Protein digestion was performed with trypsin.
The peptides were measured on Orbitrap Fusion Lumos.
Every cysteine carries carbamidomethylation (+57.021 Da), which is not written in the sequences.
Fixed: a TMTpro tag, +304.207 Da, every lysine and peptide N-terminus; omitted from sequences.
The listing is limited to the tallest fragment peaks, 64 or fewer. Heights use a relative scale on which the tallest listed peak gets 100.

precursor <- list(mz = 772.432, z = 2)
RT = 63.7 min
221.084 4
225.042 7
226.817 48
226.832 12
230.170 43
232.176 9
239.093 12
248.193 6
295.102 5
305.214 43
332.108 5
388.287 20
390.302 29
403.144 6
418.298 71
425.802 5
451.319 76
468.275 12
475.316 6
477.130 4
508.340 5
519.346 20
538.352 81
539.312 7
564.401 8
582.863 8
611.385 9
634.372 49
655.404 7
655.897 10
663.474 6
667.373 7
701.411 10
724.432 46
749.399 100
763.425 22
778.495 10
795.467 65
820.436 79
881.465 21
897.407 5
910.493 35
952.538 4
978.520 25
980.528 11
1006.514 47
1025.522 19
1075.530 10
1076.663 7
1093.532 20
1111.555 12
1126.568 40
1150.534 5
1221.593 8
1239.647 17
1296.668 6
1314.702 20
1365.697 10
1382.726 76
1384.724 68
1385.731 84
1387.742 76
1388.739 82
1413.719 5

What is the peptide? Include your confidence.
LTDDAWSK (confidence 0.99)

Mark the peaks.
305.214 cleaved tag, 332.108 internal TDD, 390.302 a1, 403.144 internal TDDA, 418.298 b1, 451.319 y1, 519.346 b2, 538.352 y2, 634.372 b3, 724.432 y3, 749.399 b4, 763.425 precursor-H2O++, 795.467 y4, 820.436 b5, 910.493 y5, 978.520 a6, 1006.514 b6, 1025.522 y6, 1075.530 b7-H2O, 1126.568 y7
Likely interfering peptide: YAQVDVIK, 2+, precursor 772.47. Ions: 539.312 b2, 564.401 y2, 663.474 y3, 667.373 b3, 778.495 y4, 881.465 b5, 1076.663 y7